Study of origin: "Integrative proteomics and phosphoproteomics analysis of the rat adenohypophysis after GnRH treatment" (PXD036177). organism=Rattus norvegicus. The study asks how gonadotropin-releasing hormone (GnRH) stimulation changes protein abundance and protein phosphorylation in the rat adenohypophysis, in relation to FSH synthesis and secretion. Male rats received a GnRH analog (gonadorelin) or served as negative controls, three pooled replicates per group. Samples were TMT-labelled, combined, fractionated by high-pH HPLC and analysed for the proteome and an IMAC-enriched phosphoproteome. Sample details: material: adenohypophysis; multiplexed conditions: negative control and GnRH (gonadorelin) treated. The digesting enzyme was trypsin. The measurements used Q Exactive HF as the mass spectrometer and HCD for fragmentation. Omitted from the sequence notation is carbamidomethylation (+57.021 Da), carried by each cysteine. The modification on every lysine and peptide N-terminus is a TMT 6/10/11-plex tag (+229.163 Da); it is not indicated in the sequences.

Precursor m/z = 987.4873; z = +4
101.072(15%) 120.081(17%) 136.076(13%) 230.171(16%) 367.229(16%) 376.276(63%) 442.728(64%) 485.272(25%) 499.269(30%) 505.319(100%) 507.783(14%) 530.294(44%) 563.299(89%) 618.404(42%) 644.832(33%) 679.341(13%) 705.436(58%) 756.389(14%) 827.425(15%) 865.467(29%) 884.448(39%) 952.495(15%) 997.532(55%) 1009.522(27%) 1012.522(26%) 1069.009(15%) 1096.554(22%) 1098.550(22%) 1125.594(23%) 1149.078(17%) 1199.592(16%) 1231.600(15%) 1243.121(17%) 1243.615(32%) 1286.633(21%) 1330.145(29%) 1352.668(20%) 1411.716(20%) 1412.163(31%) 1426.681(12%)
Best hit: HYPEAGIQYSSSTTGDGRPLDIEFSGSCSLEK
Assignment confidence: secure, 99%
Theoretical neutral mass: 3945.9097 Da; Matched intensity: 91%; Bonds covered: 25 of 31; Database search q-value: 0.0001; Order not fixed by the main ion series: P3-E4, G15-D16, G17-R18, P19-D21, I22-E23
Labelled peaks: 101.07 (imm Q) | 120.08 (imm F) | 136.08 (imm Y) | 230.17 (whole tag) | 367.23 (b1) | 376.28 (y1) | 442.73 (b6 2+) | 499.27 (b7 2+) | 505.32 (y2) | 530.29 (b2) | 563.30 (b8 2+) | 618.40 (y3) | 644.83 (b9 2+) | 679.34 (b10-H2O 2+) | 705.44 (y4) | 756.39 (b4) | 827.43 (b5) | 865.47 (y5) | 884.45 (b6) | 952.50 (y6) | 997.53 (b7) | 1009.52 (y7) | 1012.52 (y16 2+) | 1069.01 (b18 2+) | 1096.55 (y8) | 1098.55 (y18 2+) | 1125.59 (b8) | 1149.08 (y19 2+) | 1199.59 (y20 2+) | 1231.60 (b21 2+) | 1243.12 (y21 2+) | 1243.62 (y9) | 1286.63 (y22 2+) | 1330.15 (y23 2+) | 1352.67 (b23 2+)